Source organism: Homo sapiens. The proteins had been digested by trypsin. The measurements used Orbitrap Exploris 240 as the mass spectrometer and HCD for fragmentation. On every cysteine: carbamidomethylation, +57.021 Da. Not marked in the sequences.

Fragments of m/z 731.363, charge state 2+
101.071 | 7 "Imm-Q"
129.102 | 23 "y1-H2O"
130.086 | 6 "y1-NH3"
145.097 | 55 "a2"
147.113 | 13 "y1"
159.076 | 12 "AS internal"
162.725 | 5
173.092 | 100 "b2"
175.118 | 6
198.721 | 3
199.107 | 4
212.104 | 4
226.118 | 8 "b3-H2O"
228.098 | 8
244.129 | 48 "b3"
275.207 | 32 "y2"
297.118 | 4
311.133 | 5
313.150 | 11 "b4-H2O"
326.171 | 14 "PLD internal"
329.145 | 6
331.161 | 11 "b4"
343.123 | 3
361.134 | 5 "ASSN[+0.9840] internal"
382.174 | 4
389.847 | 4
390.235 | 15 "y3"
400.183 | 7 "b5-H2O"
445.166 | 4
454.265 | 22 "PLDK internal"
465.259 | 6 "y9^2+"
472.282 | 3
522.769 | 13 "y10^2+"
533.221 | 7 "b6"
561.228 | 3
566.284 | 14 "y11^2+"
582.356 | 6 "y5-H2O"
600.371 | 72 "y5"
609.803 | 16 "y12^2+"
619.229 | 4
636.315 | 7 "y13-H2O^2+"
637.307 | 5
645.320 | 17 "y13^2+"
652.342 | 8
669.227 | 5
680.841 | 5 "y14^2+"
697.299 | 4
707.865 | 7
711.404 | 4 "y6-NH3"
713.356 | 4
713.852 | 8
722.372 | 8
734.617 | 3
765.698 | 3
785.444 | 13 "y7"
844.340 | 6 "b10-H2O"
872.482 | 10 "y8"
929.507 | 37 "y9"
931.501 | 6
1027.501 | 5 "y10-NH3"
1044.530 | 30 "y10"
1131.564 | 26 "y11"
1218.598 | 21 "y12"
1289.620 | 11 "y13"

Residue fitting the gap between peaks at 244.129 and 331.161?
The residue matching the gap of 87.032 is serine (S), residue mass 87.032.

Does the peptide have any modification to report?
Yes, specifically deamidation on N6.

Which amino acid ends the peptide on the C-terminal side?
K, lysine.

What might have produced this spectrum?
1. TAASSN[+0.9840]GSGQPLDKK (99%)

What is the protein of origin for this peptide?
Interferon-stimulated 20 kDa exonuclease-like 2 (ISG20L2, Q9H9L3), residues 81 to 95.

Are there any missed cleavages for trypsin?
1 left uncut: after K14.